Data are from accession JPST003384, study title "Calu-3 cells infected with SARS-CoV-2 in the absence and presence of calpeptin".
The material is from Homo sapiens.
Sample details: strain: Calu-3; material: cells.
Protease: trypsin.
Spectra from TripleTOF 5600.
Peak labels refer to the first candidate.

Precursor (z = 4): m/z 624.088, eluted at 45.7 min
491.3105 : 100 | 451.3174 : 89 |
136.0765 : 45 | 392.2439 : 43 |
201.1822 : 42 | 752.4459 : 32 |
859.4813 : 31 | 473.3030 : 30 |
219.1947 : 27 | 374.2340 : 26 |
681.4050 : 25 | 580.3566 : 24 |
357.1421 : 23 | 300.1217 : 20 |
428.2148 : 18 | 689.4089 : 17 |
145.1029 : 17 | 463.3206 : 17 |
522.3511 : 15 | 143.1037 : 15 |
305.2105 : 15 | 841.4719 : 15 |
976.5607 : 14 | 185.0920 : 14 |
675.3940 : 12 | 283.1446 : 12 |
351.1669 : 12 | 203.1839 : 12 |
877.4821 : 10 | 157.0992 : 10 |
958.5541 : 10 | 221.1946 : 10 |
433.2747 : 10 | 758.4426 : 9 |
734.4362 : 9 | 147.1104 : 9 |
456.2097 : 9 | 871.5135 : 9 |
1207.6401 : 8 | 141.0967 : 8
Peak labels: y1 +K(+304.21) 451.3174 | y2 +E 580.3566 | y3 +T 681.4050 | y4 +A 752.4459 | y9 1207.6401 | b1 +(+304.21)-S 392.2439 | b2 +V 491.3105 | b4 +PT 689.4089 | b6 +ST 877.4821 | b7 +V 976.5607 | y4-H2O 734.4362 | b2-H2O 473.3030 | b5-H2O 758.4426 | b6-H2O 859.4813 | b7-H2O 958.5541 | a2 463.3206 | internal PS 185.0920 | internal PSDGV 456.2097 | immonium Y 136.0765 | whole tag 305.2105
Suggested sequence: (+304.21)-SVPTSTVFYPSDGVATEK(+304.21) - confident, 99%
Mods: an iTRAQ 8-plex tag on the N-terminus and an iTRAQ 8-plex tag on K18; Theoretical neutral mass: 2492.3260 Da; Protein: Transketolase (TKT, P29401); Neutral mass: 2492.323 Da; Stretches of unproven order: P3-T4, S5-T6, F8-Y9, P10-V14